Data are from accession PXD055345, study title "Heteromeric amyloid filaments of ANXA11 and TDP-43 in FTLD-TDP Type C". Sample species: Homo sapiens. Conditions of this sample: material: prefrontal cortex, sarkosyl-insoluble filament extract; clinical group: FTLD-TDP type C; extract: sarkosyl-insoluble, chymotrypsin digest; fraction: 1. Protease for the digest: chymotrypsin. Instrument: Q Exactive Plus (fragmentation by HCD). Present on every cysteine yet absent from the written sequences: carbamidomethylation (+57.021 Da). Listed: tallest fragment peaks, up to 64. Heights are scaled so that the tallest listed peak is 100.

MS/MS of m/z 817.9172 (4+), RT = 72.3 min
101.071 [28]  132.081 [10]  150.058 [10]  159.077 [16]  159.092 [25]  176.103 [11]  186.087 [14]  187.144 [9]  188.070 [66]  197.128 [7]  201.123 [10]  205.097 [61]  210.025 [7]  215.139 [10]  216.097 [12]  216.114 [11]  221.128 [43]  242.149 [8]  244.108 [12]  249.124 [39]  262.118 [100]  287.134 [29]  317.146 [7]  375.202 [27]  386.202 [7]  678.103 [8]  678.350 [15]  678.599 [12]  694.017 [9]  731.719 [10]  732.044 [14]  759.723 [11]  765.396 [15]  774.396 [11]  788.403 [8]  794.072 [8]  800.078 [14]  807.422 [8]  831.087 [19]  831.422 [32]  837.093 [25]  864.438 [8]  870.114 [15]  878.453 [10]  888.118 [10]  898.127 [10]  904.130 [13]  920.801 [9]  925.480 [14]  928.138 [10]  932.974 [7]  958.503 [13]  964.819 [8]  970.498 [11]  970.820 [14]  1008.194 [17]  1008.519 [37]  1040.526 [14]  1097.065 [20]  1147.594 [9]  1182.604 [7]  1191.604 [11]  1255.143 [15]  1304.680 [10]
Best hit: ITQQGIKSQHQTKEEQSQITSQVTGQIGW
Reliability: probable
Also possible: none close
Chemical formula: C139H226N42O49
Theoretical neutral mass: 3267.6484 Da
Mass error: -2.7 ppm
Explained intensity: 43%
Measured neutral mass: 3267.640 Da
Order taken from the database: I1-T2, Q3-Q16, S17-Q18, S21-Q22, T24-Q26
Assignments: {"imm Q": 101.07, "imm W": 159.09, "a2": 187.14, "b2-H2O": 197.13, "y1": 205.10, "b2": 215.14, "y2-H2O": 244.11, "y2": 262.12, "internal TGQ": 287.13, "internal TSQ": 317.15, "y3": 375.20, "internal QVTG": 386.20, "b18^3": 694.02, "b19^3": 731.72, "b20^3": 765.40, "b22^3": 837.09, "b23^3": 870.11, "b16^2": 932.97, "b18^2": 1040.53, "b19^2": 1097.07, "b20^2": 1147.59, "b22^2": 1255.14, "b23^2": 1304.68}